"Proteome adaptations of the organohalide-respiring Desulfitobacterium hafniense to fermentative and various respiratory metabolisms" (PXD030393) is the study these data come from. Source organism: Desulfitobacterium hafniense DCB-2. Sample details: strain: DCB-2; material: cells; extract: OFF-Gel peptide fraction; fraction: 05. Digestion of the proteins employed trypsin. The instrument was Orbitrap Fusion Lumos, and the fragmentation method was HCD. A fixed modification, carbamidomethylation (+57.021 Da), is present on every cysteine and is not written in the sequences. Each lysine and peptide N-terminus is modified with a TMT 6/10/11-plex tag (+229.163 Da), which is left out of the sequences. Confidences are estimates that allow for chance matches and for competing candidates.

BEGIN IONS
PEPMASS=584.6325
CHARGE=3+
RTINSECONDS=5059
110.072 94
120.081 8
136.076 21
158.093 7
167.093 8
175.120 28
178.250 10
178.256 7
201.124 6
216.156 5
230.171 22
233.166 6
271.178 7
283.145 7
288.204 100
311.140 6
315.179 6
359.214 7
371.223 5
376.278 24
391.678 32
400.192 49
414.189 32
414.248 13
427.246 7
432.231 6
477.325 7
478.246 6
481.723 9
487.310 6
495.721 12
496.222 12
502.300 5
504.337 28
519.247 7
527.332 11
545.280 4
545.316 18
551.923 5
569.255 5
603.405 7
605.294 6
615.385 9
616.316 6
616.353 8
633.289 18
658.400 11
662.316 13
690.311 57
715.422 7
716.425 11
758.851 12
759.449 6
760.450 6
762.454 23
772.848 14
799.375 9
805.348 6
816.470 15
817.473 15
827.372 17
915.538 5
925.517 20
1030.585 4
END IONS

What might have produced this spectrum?
ECNGHYFLVDIR 0.99

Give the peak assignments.
| m/z | ion |
|---|---|
| 175.12 | y1 |
| 288.20 | y2 |
| 502.30 | y4 |
| 615.39 | y5 |
| 762.45 | y6 |
| 925.52 | y7 |
| 359.21 | b1 |
| 519.25 | b2 |
| 633.29 | b3 |
| 690.31 | b4 |
| 827.37 | b5 |
| 414.19 | b5 2+ |
| 495.72 | b6 2+ |
| 569.26 | b7 2+ |
| 158.09 | y1-NH3 |
| 271.18 | y2-NH3 |
| 605.29 | a3 |
| 662.32 | a4 |
| 799.38 | a5 |
| 283.15 | internal YF-CO |
| 311.14 | internal YF |
| 110.07 | imm. H |
| 120.08 | imm. F |
| 136.08 | imm. Y |
| 230.17 | whole tag |
| 496.22 | b6 2+ iso1 |